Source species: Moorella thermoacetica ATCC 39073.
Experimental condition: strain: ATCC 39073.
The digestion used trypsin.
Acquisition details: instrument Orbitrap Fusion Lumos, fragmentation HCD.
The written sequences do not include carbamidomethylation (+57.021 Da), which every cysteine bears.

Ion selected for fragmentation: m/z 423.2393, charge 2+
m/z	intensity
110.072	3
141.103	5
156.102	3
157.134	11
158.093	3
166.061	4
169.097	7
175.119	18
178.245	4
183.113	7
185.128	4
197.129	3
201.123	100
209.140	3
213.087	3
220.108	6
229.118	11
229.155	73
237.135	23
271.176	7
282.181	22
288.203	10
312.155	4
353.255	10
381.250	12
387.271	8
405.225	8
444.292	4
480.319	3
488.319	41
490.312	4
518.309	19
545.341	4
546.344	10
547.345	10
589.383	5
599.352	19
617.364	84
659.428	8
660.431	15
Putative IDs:
1. DLETVLR (99%)
PTMs: none | Molecular formula: C36H64N10O13 | Monoisotopic mass: 844.4654 Da | Intensity explained: 50% | Cleavages seen: 5 of 6 | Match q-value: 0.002
Marked peaks:
- a2, 201.123
- y5, 617.364
- y4, 488.319
- y5-18, 599.352
- y1, 175.119
- b2, 229.118
- y2, 288.203
- y3, 387.271
- y2-17, 271.176
- y1-17, 158.093